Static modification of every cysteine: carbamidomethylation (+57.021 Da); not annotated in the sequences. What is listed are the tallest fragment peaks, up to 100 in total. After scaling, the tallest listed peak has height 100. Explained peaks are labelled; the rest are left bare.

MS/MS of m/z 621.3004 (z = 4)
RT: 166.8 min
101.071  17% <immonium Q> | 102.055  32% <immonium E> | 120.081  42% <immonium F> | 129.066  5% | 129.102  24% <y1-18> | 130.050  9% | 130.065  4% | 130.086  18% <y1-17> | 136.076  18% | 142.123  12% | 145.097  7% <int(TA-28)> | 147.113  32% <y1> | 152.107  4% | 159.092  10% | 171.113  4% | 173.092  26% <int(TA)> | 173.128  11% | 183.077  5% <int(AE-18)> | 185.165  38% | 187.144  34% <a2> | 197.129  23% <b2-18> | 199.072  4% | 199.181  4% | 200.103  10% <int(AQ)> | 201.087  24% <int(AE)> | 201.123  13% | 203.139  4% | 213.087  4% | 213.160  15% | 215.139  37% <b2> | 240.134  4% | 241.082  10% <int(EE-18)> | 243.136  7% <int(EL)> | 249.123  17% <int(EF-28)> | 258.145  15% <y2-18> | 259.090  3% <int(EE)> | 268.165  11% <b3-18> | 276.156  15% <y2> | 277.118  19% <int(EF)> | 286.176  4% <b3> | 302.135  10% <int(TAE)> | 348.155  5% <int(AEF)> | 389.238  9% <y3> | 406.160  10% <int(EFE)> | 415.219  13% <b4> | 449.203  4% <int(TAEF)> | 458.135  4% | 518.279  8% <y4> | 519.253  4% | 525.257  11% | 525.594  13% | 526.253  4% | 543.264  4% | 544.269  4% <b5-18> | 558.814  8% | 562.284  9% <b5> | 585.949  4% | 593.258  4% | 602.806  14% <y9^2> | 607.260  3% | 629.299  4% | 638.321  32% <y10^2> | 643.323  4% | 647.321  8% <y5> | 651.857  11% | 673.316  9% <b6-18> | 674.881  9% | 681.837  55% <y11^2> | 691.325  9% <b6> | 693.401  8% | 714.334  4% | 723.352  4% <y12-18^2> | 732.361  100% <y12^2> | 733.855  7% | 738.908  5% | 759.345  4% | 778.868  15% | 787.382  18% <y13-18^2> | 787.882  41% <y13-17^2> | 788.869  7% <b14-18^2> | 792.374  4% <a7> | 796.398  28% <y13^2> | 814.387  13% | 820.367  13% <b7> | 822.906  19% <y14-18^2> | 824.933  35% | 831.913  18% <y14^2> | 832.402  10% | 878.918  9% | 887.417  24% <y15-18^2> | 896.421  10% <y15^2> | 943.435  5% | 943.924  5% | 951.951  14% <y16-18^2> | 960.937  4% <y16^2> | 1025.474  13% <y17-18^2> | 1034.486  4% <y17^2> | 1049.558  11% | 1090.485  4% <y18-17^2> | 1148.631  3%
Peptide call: LTAEFEEAQTSACRLQEELEK (0.99)
Modified residues: only the fixed ones | Formula: C104H168N28O40S | Theoretical neutral mass: 2481.1693 Da | Mass error: +1.3 ppm | Matched intensity: 72% | Backbone bonds with an ion: 16 of 20 | Neutral mass: 2481.172 Da

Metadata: Biological source: Homo sapiens. Recorded for this sample: material: colorectal tissue, microdissected cells (FFPE); clinical group: cancer. Protease: trypsin. MS/MS fragmentation: HCD.